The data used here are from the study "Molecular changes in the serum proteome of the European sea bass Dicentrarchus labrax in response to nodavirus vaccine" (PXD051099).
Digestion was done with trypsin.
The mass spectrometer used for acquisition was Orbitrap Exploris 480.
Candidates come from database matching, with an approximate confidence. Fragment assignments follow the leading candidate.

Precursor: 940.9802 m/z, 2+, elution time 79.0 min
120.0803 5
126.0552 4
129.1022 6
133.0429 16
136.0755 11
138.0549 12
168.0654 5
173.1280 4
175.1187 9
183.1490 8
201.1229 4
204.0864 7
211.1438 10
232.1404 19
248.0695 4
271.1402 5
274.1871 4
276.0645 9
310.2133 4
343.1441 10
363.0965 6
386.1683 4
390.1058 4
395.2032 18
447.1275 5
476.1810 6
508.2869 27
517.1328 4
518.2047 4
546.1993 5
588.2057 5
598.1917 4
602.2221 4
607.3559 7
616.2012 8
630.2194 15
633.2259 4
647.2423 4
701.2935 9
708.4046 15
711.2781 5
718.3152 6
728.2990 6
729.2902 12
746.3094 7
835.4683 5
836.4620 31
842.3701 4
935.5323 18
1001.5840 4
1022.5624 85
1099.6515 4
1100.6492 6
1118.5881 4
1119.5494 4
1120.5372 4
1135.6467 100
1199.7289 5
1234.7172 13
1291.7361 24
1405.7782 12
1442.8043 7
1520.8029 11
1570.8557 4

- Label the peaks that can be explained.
  y1 +R at 175.1187, y2 +G at 232.1404, y3 +Y at 395.2032, y4 +L at 508.2869, y5 +V at 607.3559, y6 +T at 708.4046, y7 +Q at 836.4620, y8 +V at 935.5323, y9 +S at 1022.5624, y10 +I at 1135.6467, y11 +V at 1234.7172, y12 +G at 1291.7361, y13 +N at 1405.7782, y14 +D at 1520.8029, b2 +LS at 201.1229, b4 +C[+57.0215]D at 476.1810, b6 +NG at 647.2423, b7 +V at 746.3094, b3-18 at 343.1441, b6-17 at 630.2194, b7-18 at 728.2990, b7-17 at 729.2902, b8-17 at 842.3701, a2 at 173.1280, a7 at 718.3152, int. SC[+57.0215] at 248.0695, int. NGV at 271.1402, int. C[+57.0215]D at 276.0645, int. SC[+57.0215]D at 363.0965, int. DNGV at 386.1683, int. C[+57.0215]DN at 390.1058, int. C[+57.0215]DNG at 447.1275, immonium C(cam) at 133.0429, immonium Y at 136.0755

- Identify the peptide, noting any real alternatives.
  {"LSC[+57.0215]DNGVISVQTVLYGR": "99%"}

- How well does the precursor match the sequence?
  The m/z should be 940.9804 in theory, so the error is -0.2 ppm.

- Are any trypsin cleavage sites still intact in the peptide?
  Zero.

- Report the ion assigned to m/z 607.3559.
  m/z 607.3559 corresponds to y5, i.e. the last 5 residues (VLYGR), charge 1+.